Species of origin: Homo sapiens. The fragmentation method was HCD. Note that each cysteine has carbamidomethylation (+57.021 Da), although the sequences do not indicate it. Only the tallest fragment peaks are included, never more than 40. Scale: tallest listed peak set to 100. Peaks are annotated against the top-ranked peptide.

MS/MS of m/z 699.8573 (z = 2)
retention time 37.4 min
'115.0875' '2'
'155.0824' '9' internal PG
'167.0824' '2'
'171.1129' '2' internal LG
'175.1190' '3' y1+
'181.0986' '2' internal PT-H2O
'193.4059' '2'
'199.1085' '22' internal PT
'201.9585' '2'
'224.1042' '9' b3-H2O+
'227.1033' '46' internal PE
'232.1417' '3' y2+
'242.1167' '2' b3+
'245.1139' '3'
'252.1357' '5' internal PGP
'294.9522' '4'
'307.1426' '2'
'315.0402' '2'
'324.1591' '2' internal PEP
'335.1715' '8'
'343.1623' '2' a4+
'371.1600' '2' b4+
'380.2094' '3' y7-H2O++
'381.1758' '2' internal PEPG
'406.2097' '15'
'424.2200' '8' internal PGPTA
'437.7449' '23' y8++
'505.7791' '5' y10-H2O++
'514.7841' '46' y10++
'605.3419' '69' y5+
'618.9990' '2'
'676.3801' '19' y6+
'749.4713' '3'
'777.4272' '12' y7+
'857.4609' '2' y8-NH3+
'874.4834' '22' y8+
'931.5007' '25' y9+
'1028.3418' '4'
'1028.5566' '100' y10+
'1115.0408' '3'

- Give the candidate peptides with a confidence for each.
  GSPEPGPTAPYLGR - 0.99

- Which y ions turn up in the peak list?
  y1, y2, y5, y6, y7, y8, y9 and y10.

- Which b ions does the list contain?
  b3 and b4.

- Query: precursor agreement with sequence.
  A theoretical m/z of 699.8542 puts the error at +4.4 ppm.

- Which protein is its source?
  Palmitoyltransferase ZDHHC5 (ZDHHC5, Q9C0B5), residues 620 to 633.